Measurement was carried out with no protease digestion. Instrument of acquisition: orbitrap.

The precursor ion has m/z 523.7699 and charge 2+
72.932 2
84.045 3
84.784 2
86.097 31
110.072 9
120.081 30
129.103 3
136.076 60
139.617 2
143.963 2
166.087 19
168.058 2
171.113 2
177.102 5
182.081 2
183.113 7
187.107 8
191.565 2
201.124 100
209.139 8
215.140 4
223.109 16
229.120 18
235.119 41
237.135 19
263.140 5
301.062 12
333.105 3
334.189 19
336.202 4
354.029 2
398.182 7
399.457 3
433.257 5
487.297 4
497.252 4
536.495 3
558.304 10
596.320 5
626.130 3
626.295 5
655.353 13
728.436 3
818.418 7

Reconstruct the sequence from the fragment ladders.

The precursor sits at m/z 523.7699 with charge 2+, so the neutral mass is 1045.525 Da.

Series: y; read from: C-terminus; start: water plus a proton (19.018):
y1 166.087: +147.069 = F
y2 223.109: +57.022 = G
y? 558.304: +335.195 = an unresolved gap
y? 655.353: +97.049 = P
y? 818.418: +163.065 = Y
From the last y ion to the intact peptide (MH+): 228.11 = possibly D + L/I, or E + V (order not shown)

b series, read from the N-terminus, beginning at a proton (1.007):
b2 229.120: +228.113 = possibly D + L/I, or E + V, or M + P (order not shown)
b? 626.295: +397.175 = an unresolved gap

From b 626.295, y 558.304 and the neutral mass: 137.06 = H
From b 626.295, y 223.109 and the neutral mass: 198.14 = maybe V + V

What the steps support is <228.113>YPH<198.14>GF; they leave the rest open.

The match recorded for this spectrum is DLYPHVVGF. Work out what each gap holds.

228.113 = DL (calculated 228.111)
198.14 = VV (calculated 198.137)
Whole peptide: calculated 1045.523 Da, measured 1045.525.

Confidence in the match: confident
Peak assignments: y1 (166.087); y2 (223.109); y5 (558.304); y6 (655.353); y7 (818.418); b2 (229.120); b5 (626.295); a2 (201.124); int. HV-CO (209.139); int. PH (235.119); int. HV (237.135); int. PHV (334.189); int. HVV (336.202); int. YPH (398.182); int. PHVV (433.257); int. YPHV (497.252); Imm-L/I (86.097); Imm-H (110.072); Imm-F (120.081); Imm-Y (136.076)